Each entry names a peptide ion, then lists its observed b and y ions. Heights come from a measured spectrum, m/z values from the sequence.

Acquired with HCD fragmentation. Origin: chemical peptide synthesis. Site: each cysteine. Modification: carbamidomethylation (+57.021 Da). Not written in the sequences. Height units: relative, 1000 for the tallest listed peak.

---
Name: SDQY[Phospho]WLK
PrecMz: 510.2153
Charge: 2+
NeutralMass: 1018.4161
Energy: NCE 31
peak_mz: [147.113, 203.066, 260.197, 331.125, 409.186, 446.276, 466.699, 574.154, 689.306, 760.234, 817.364, 873.318, 932.391]
intensity: [820, 610, 460, 90, 130, 370, 100, 200, 1000, 70, 500, 40, 250]
label: ["y1", "b2", "y2", "b3", "y5++", "y3", "y6++", "b4", "y4", "b5", "y5", "b6", "y6"]

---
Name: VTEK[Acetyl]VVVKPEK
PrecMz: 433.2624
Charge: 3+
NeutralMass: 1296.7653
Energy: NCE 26
peak_mz: [147.113, 201.123, 373.208, 399.758, 484.811, 500.271, 501.303, 549.332, 599.340, 599.856, 600.372, 698.408, 699.440, 798.508, 968.614]
intensity: [40, 110, 190, 20, 250, 80, 110, 360, 50, 1000, 610, 30, 250, 240, 80]
label: ["y1", "b2", "y3", "y7++", "y8++", "b4", "y4", "y9++", "b5", "y10++", "y5", "b6", "y6", "y7", "y8"]

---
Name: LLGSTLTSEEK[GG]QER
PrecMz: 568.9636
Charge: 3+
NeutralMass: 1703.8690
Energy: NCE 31
peak_mz: [175.119, 227.175, 284.197, 304.162, 337.683, 402.204, 432.220, 466.725, 472.277, 510.241, 560.765, 617.307, 667.831, 674.358, 711.347, 739.858, 796.400, 803.401, 932.443, 1019.475, 1120.523, 1233.607, 1334.655]
intensity: [150, 450, 50, 130, 20, 20, 240, 30, 40, 120, 240, 190, 160, 270, 140, 640, 250, 400, 320, 960, 1000, 130, 20]
label: ["y1", "b2", "b3", "y2", "y4++", "y5++", "y3", "y6++", "b5", "y7++", "y8++", "y9++", "y10++", "y4", "y11++", "y12++", "y13++", "y5", "y6", "y7", "y8", "y9", "y10"]

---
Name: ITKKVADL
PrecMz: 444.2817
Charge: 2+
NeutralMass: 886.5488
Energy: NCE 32
peak_mz: [132.102, 215.139, 247.129, 337.216, 378.734, 387.740, 545.329, 570.397, 641.434, 673.424, 756.461, 774.472]
intensity: [240, 210, 150, 80, 150, 820, 410, 120, 80, 670, 170, 1000]
label: ["y1", "b2", "y2", "y6++", "b7++", "y7++", "y5", "b5", "b6", "y6", "b7", "y7"]

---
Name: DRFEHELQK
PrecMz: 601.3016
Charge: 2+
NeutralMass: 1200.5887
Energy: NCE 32
peak_mz: [147.113, 259.153, 272.135, 275.171, 343.156, 388.255, 407.678, 419.204, 464.220, 465.738, 517.298, 528.249, 543.788, 548.246, 654.357, 685.305, 783.400, 814.348, 927.432, 930.468, 1055.490]
intensity: [260, 30, 60, 250, 260, 220, 1000, 20, 580, 10, 100, 620, 450, 240, 90, 370, 20, 760, 650, 60, 260]
label: ["y1", "y4++", "b2", "y2", "b5++", "y3", "b6++", "b3", "b7++", "y7++", "y4", "b8++", "y8++", "b4", "y5", "b5", "y6", "b6", "b7", "y7", "b8"]

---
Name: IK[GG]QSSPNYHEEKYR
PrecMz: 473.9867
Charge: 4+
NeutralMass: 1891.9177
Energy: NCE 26
peak_mz: [242.648, 286.164, 298.164, 329.680, 356.229, 412.532, 431.214, 441.542, 484.288, 512.746, 513.239, 569.767, 571.320, 593.952, 595.320, 618.294, 658.352, 661.810, 705.326, 724.362, 769.355, 861.421, 1024.485]
intensity: [10, 10, 50, 20, 30, 410, 40, 20, 30, 60, 60, 100, 40, 60, 10, 1000, 60, 100, 60, 20, 20, 20, 10]
label: ["b3++", "b4++", "y4++", "b5++", "b2", "y9+++", "y6++", "y10+++", "b3", "y7++", "y12+++", "y8++", "b4", "y13+++", "y4", "y9++", "b5", "y10++", "y11++", "y5", "y12++", "y6", "y7"]

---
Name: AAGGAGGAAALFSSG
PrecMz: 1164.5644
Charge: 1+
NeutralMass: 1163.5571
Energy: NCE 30
peak_mz: [200.103, 257.124, 328.162, 385.183, 442.204, 510.256, 513.242, 581.293, 584.279, 652.330, 655.316, 723.367, 768.400, 837.410, 915.468, 1002.500]
intensity: [50, 180, 490, 150, 500, 150, 830, 140, 1000, 160, 880, 80, 370, 80, 120, 60]
label: ["b3", "b4", "b5", "b6", "b7", "y5", "b8", "y6", "b9", "y7", "b10", "y8", "b11", "y10", "b12", "b13"]

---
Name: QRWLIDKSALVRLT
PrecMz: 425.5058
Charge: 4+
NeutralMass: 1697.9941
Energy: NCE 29
peak_mz: [120.066, 233.150, 236.127, 244.663, 285.167, 292.669, 301.205, 343.194, 372.564, 389.251, 444.287, 471.246, 488.319, 489.625, 501.801, 514.288, 524.319, 549.806, 558.343, 584.330, 601.403, 606.348, 614.885, 672.440, 697.414, 759.472, 812.441, 887.567, 1002.594]
intensity: [80, 30, 50, 20, 210, 20, 40, 20, 20, 490, 230, 320, 1000, 60, 370, 40, 60, 100, 390, 320, 370, 20, 50, 300, 60, 550, 130, 40, 40]
label: ["y1", "y2", "b3++", "y4++", "b2", "b4++", "y5++", "b8+++", "y10+++", "y3", "y8++", "b3", "y4", "b12+++", "y9++", "b8++", "y13+++", "b9++", "y10++", "b4", "y5", "b10++", "y11++", "y6", "b5", "y7", "b6", "y8", "y9"]

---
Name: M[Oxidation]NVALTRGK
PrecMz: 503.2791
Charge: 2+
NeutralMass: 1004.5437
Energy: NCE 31
peak_mz: [147.113, 204.134, 262.086, 360.235, 361.154, 372.740, 429.761, 432.191, 461.283, 574.367, 645.404, 744.473, 802.424, 858.516]
intensity: [70, 40, 370, 30, 380, 20, 10, 50, 180, 310, 1000, 310, 30, 110]
label: ["y1", "y2", "b2", "y3", "b3", "y7++", "y8++", "b4", "y4", "y5", "y6", "y7", "b7", "y8"]

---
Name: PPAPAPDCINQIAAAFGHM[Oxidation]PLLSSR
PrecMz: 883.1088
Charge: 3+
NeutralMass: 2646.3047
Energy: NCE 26
peak_mz: [266.150, 478.753, 672.404, 819.439, 914.944, 919.434, 956.498, 988.461, 1001.503, 1013.520, 1107.543, 1160.588, 1161.536, 1191.588, 1227.107, 1231.625, 1373.699]
intensity: [500, 250, 750, 250, 500, 250, 500, 1000, 500, 500, 250, 500, 500, 750, 250, 250, 500]
label: ["b3", "y8++", "y6", "y7", "b18++", "b9", "y8", "b19++", "y18++", "y9", "y20++", "y10", "b11", "y22++", "y23++", "y11", "y13"]

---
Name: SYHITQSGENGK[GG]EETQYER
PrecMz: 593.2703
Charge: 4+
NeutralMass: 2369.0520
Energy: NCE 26
peak_mz: [175.119, 234.116, 298.145, 301.650, 304.162, 348.669, 365.680, 388.162, 409.196, 437.706, 467.225, 501.246, 502.228, 547.576, 559.249, 587.760, 590.263, 595.283, 598.781, 602.293, 627.291, 684.313, 696.331, 708.829, 730.352, 748.834, 773.350, 777.345, 817.384, 820.861, 825.374, 837.871, 874.405, 888.395, 952.424, 954.416, 1003.448, 1174.512]
intensity: [140, 50, 50, 40, 170, 160, 130, 240, 140, 60, 1000, 230, 210, 40, 80, 80, 80, 650, 150, 280, 680, 920, 520, 80, 310, 190, 170, 380, 150, 580, 230, 250, 260, 80, 60, 360, 250, 60]
label: ["y1", "y3++", "y4++", "b5++", "y2", "y5++", "b6++", "b3", "b7++", "b8++", "y3", "b4", "b9++", "y13+++", "b10++", "b11++", "y14+++", "y4", "y8++", "b5", "y9++", "y10++", "y5", "b12++", "b6", "y11++", "b13++", "y12++", "b7", "y13++", "y6", "b14++", "b8", "b15++", "b16++", "y7", "b9", "b11"]

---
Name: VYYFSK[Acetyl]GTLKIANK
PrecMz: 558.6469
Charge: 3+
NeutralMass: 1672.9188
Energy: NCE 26
peak_mz: [147.113, 261.156, 263.139, 332.193, 426.202, 445.277, 507.819, 551.335, 573.372, 624.869, 706.401, 707.392, 787.932, 844.525, 1014.631, 1101.663]
intensity: [20, 30, 140, 30, 20, 20, 30, 170, 20, 380, 1000, 30, 280, 60, 10, 40]
label: ["y1", "y2", "b2", "y3", "b3", "y4", "y9++", "y10++", "y5", "y11++", "y12++", "b12++", "y13++", "y8", "y9", "y10"]

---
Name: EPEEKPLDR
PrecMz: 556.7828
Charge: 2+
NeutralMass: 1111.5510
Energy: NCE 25
peak_mz: [175.119, 227.103, 290.146, 356.145, 379.214, 403.230, 443.735, 485.188, 492.261, 500.283, 613.283, 628.378, 757.420, 886.463, 938.447]
intensity: [300, 50, 30, 40, 150, 30, 220, 40, 950, 1000, 50, 260, 170, 130, 100]
label: ["y1", "b2", "y2", "b3", "y6++", "y3", "y7++", "b4", "y8++", "y4", "b5", "y5", "y6", "y7", "b8"]

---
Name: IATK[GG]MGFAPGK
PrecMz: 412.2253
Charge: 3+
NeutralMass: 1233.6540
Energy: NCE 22
peak_mz: [147.113, 151.097, 185.128, 186.616, 204.134, 260.150, 264.661, 286.176, 288.661, 301.187, 330.181, 354.181, 372.224, 467.744, 475.250, 519.293, 525.774, 528.314, 561.292, 576.314, 659.354, 707.354, 716.376, 863.444, 949.492]
intensity: [90, 70, 420, 30, 110, 60, 40, 30, 40, 1000, 60, 30, 450, 30, 200, 250, 870, 50, 700, 830, 60, 350, 60, 50, 50]
label: ["y1", "y3++", "b2", "y4++", "y2", "y5++", "b4++", "b3", "y6++", "y3", "b5++", "y7++", "y4", "b8++", "y8++", "y5", "y9++", "b4", "y10++", "y6", "b5", "y7", "b6", "b7", "y8"]